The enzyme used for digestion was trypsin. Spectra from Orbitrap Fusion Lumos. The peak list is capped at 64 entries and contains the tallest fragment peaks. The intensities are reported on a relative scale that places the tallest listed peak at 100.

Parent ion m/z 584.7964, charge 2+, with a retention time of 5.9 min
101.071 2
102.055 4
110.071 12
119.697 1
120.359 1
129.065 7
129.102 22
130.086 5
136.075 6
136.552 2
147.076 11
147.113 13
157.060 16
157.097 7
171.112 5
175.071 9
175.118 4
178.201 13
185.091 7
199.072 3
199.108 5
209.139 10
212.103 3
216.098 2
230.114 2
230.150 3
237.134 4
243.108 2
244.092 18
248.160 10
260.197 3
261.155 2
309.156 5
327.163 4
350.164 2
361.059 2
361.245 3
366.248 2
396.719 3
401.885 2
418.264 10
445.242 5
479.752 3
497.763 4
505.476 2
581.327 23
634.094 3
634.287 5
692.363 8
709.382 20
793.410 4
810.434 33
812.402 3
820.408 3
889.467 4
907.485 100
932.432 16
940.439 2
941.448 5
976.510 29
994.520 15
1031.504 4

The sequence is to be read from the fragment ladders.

Taking the precursor at m/z 584.7964 with its charge of 2+, we get a neutral mass of 1167.578 Da.

The y ions, taken from the C-terminus, build up from water plus a proton (19.018):
y1 147.113: +128.095 = K
y2 248.160: +101.047 = T
y3 361.245: +113.085 = L/I
y4 418.264: +57.019 = G
y5 581.327: +163.063 = Y
y6 709.382: +128.055 = Q
y7 810.434: +101.052 = T
y8 907.485: +97.051 = P
y9 994.520: +87.035 = S
From: last y ion; to: whole peptide (MH+); difference: 174.07 = maybe S + S

Partial sequence: <gap 174.07>SPTQYGLTK. I and L are not distinguished.

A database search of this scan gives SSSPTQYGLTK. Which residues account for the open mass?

174.07 = SS (calculated 174.064)
Whole peptide: calculated 1167.577 Da, measured 1167.578.

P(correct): 0.99
Fragment ions: 101.071 = immonium Q, 129.102 = y1-H2O, 130.086 = y1-NH3, 136.075 = immonium Y, 147.076 = a2, 147.113 = y1, 157.060 = b2-H2O, 157.097 = SP-CO internal, 171.112 = GL internal, 175.071 = b2, 185.091 = SP internal, 199.108 = PT internal, 212.103 = TQ-H2O internal, 230.114 = TQ internal, 230.150 = y2-H2O, 244.092 = b3-H2O, 248.160 = y2, 309.156 = PTQ-H2O internal, 327.163 = PTQ internal, 361.245 = y3, 396.719 = y7-H2O²⁺, 418.264 = y4, 445.242 = y8-H2O²⁺, 497.763 = y9²⁺, 581.327 = y5, 692.363 = y6-NH3, 709.382 = y6, 793.410 = y7-NH3, 810.434 = y7, 889.467 = y8-H2O, 907.485 = y8, 976.510 = y9-H2O, 994.520 = y9